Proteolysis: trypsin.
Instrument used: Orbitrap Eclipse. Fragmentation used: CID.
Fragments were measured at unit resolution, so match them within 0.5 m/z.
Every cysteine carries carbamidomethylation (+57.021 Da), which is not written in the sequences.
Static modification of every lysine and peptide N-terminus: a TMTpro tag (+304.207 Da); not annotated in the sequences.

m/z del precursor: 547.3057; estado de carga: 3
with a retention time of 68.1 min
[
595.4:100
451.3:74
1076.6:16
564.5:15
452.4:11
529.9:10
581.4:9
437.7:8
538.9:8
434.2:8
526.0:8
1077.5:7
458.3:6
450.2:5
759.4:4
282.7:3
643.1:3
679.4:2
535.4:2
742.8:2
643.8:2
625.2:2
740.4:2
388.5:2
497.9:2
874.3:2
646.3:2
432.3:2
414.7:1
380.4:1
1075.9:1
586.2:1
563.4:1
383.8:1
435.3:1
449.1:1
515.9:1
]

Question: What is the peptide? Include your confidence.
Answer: EPDLS[Formyl]SDIK, 90%

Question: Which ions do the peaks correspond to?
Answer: 451.3 -> y1, 564.5 -> y2, 282.7 -> y2^2, 679.4 -> y3, 434.2 -> b1, 646.3 -> b3, 759.4 -> b4, 437.7 -> b5^2, 1076.6 -> b7, 538.9 -> b7^2, 595.4 -> b8^2, 529.9 -> b7-18^2, 435.3 -> b1 13C, 452.4 -> y1 13C, 1077.5 -> b7 13C

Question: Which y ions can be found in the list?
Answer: y1, y2 and y3.

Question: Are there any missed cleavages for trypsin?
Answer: No missed sites.

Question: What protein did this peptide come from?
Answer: Major urinary protein 11 (Mup11, P04938), residues 142 to 150 (other genes whose proteins hold it: 18).

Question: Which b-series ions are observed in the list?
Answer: b1, b3, b4, b5, b7 and b8.